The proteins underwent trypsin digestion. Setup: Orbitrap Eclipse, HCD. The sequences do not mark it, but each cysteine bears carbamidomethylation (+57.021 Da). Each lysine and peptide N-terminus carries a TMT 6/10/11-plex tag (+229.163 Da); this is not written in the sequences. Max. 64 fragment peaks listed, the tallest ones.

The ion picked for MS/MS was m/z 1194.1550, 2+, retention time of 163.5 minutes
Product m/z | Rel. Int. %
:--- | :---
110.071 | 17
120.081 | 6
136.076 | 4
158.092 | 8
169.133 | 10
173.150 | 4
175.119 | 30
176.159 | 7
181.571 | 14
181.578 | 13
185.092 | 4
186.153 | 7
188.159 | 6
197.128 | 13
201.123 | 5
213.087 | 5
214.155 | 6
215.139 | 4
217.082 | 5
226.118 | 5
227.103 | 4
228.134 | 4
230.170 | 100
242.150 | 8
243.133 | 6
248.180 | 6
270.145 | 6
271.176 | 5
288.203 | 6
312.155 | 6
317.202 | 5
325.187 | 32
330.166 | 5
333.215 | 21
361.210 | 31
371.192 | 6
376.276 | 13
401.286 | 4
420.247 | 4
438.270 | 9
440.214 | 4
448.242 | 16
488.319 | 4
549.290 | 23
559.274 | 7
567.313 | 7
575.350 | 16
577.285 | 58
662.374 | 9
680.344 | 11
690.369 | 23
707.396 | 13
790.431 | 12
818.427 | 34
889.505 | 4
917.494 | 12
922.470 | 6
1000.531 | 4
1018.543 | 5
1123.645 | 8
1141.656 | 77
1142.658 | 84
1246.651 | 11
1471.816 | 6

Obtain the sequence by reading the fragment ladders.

The precursor ion (m/z 1194.1550, charge 2+) has a neutral mass of 2386.295 Da.

y ladder as read from the C-terminus, with water plus a proton (19.018) as the base:
y1 175.119: +156.101 = R
y2 288.203: +113.084 = L/I
y3 401.286: +113.083 = L/I
y4 488.319: +87.033 = S
y5 575.350: +87.031 = S
y? 1141.656: +566.306 = an unread stretch
From the end of the y ladder to the whole peptide (MH+): 1245.65 = an unread stretch

b ions in order from the N-terminus, measured from a proton (1.007):
b1 361.210: +360.203 = M with the terminal +229.16
b2 448.242: +87.032 = S
b3 577.285: +129.043 = E
b4 690.369: +113.084 = L/I
b5 818.427: +128.058 = Q
b6 917.494: +99.067 = V
b7 1018.543: +101.049 = T
b9 1246.651: +228.108 = a gap that may be D + L/I, or E + V, or M + P (this step gives no order)

What the steps support is MSELQVT[gap 228.108][gap 566.306]SSLLR; they leave the rest open. L stands for leucine or isoleucine, which have the same mass.

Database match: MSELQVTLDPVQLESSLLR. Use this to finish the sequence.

The gap of 228.108 is LD, calculated 228.111.
The gap of 566.306 is PVQLE, calculated 566.306.
Whole peptide: calculated 2386.298 Da, measured 2386.295.

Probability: 99%
Identified fragments:
158.092,y_1-NH3
169.133,internal PV-CO
175.119,y_1
185.092,internal DP-CO
197.128,internal PV
201.123,internal VT
213.087,internal DP
214.155,internal LQ-CO
215.139,internal TL
217.082,internal SE
228.134,internal QV
230.170,whole tag
242.150,internal LQ
243.133,internal EL
271.176,y_2-NH3
288.203,y_2
312.155,internal DPV
325.187,internal PVQ
330.166,internal SEL
333.215,a_1
361.210,b_1
371.192,internal ELQ
401.286,y_3
420.247,a_2
438.270,internal PVQL
440.214,internal DPVQ
448.242,b_2
488.319,y_4
549.290,a_3
559.274,b_3-H2O
567.313,internal PVQLE
575.350,y_5
577.285,b_3
662.374,a_4
690.369,b_4
790.431,a_5
818.427,b_5
889.505,a_6
917.494,b_6
1000.531,b_7-H2O
1018.543,b_7
1123.645,y_10-H2O
1141.656,y_10
1142.658,y_10+i
1246.651,b_9